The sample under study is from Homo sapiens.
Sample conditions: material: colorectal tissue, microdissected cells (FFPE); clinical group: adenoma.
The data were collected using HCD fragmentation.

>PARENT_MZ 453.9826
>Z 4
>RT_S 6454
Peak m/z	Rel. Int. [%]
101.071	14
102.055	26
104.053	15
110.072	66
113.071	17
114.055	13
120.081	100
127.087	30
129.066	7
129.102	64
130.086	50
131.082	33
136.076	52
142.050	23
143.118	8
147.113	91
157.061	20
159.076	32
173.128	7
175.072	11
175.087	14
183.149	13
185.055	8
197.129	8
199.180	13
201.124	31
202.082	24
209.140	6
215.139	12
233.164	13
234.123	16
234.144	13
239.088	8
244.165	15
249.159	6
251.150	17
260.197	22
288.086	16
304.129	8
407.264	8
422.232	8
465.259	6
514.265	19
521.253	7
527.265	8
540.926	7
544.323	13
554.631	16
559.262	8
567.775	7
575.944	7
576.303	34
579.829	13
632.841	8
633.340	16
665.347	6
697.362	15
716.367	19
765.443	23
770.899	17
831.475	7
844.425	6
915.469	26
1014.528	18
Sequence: ASNFELHVAQGDHFIK
Conf.: almost certain
Modifications: none
Chemical formula: C82H121N23O24
Share of listed intensity explained: 58%
Protein: Thioredoxin domain-containing protein 5 (TXNDC5, Q8NBS9)
Position in protein: 196-211
Protein's organism: Homo sapiens
Fragment ions: 120.081 = Imm-F, 147.113 = y1, 110.072 = Imm-H, 129.102 = y1-H2O, 130.086 = y1-NH3, 576.303 = y10++, 131.082 = a2, 159.076 = b2, 102.055 = Imm-E, 915.469 = y8, 202.082 = int SN, 260.197 = y2, 514.265 = y13+++, 716.367 = y6, 1014.528 = y9, 251.150 = int LH, 770.899 = y13++, 697.362 = y12++, 101.071 = Imm-Q, 544.323 = y4, 632.841 = y11++, 422.232 = y11+++, 407.264 = y3, 844.425 = y7